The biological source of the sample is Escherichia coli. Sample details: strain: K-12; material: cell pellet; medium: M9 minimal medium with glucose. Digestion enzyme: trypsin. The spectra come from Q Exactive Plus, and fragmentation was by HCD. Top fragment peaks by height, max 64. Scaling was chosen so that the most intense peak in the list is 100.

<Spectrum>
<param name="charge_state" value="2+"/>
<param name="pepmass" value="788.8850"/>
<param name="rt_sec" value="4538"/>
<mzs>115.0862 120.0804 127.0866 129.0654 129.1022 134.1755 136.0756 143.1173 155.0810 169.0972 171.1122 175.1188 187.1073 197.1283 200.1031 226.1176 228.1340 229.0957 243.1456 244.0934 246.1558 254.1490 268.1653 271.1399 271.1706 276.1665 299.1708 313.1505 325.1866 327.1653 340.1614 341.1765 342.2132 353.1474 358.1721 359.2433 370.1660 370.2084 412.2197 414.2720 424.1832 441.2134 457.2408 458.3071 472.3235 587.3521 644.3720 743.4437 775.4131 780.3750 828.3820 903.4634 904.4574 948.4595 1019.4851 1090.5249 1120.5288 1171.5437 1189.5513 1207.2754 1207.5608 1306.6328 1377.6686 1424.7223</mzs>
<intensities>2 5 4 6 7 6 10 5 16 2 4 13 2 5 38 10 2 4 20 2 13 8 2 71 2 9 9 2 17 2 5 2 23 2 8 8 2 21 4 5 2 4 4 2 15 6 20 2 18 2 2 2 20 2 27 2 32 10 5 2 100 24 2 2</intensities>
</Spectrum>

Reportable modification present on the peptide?
Negative.

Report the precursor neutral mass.
Neutral mass = 2 × (m/z − 1.00728) = 1575.755 Da.

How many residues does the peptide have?
Length: 16 residues.

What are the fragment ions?
y1 at 175.1188; y2 at 246.1558; y3 at 359.2433; y4 at 472.3235; y5 at 587.3521; y6 at 644.3720; y7 at 775.4131; y8 at 904.4574; y9 at 1019.4851; y10 at 1120.5288; y11 at 1207.5608; y12 at 1306.6328; y13 at 1377.6686; b2 at 129.0654; b3 at 200.1031; b4 at 271.1399; b5 at 370.2084; b6 at 457.2408; y3-NH3 at 342.2132; y11-H2O at 1189.5513; a4 at 243.1456; precursor-NH3++ at 780.3750; internal-AV-CO at 143.1173; internal-VS-H2O at 169.0972; internal-AV at 171.1122; internal-VS at 187.1073

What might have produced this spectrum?
GAAAVSTDEMGDIIAR
Chance of being right: 99%

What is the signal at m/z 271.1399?
m/z 271.1399 is labelled b4, which refers to the first 4 residues (GAAA), charge 1+.

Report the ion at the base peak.
It is y11 at m/z 1207.5608: the last 11 residues (STDEMGDIIAR), charge 1+.